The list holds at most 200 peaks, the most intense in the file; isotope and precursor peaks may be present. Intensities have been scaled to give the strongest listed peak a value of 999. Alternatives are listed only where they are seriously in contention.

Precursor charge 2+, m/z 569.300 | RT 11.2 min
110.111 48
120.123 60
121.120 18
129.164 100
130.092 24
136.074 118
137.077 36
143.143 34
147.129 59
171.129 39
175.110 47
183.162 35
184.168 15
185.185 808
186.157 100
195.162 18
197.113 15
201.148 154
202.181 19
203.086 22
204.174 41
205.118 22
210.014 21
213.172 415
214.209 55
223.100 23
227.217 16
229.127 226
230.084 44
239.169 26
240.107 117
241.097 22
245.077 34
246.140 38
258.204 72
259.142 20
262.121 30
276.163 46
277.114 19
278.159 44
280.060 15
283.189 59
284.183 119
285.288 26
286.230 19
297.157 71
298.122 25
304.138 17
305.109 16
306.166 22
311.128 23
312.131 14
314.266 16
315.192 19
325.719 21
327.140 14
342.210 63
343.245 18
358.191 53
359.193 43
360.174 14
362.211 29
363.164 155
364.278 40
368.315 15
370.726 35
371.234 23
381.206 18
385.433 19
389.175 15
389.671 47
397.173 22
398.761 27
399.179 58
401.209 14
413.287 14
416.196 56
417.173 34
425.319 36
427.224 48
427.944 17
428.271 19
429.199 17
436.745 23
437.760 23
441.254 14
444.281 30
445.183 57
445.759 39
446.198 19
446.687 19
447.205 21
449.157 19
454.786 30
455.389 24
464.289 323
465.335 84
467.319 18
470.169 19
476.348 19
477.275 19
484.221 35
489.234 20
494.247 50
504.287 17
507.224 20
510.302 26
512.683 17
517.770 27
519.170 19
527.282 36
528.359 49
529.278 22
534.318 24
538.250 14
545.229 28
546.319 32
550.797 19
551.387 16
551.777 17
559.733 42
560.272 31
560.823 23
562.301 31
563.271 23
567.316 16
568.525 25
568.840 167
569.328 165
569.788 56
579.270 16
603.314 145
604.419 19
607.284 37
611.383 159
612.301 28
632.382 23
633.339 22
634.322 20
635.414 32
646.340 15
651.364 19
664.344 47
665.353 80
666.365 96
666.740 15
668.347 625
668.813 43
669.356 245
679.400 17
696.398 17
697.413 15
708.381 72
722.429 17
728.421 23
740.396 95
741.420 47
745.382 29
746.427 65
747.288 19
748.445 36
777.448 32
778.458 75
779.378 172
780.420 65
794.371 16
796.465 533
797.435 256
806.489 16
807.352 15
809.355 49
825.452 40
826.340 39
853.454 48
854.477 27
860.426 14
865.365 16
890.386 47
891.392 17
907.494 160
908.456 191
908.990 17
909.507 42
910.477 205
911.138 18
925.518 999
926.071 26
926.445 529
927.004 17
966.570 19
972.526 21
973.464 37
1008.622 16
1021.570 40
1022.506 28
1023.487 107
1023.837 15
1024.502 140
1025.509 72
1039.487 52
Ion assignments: [(276.163, "y2 +TR"), (306.166, "y5^2 +FTS"), (668.347, "y6 +G"), (1024.502, "y9 +VEQ"), (342.210, "b3 +LVE"), (527.282, "b5 +QG"), (259.142, "y2-NH3"), (447.205, "y4-NH3"), (297.157, "y5-H2O^2"), (779.378, "y7-NH3"), (560.272, "precursor-H2O^2"), (669.356, "y6 iso1"), (1025.509, "y9 iso1")]
Proposed peptides:
1. LVEQGFTSTR, 90%
Modifications: none; Matched intensity: 12%; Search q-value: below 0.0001; Protein: Vitamin B12-dependent ribonucleotide reductase (Nmar_1627, A9A645); Protein positions: 58-67; Species: Nitrosopumilus maritimus; Order not fixed by the main ion series: V2-E3, F6-S8, T9-R10

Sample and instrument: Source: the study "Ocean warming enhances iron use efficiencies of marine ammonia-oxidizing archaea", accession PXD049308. In terms of species, the sample is from Nitrosopumilus maritimus SCM1. The sample: strain: SCM1; material: whole cells; medium: trace metal clean medium with 1 mM ammonia. The protease here was trypsin. The instrument used was Orbitrap Fusion.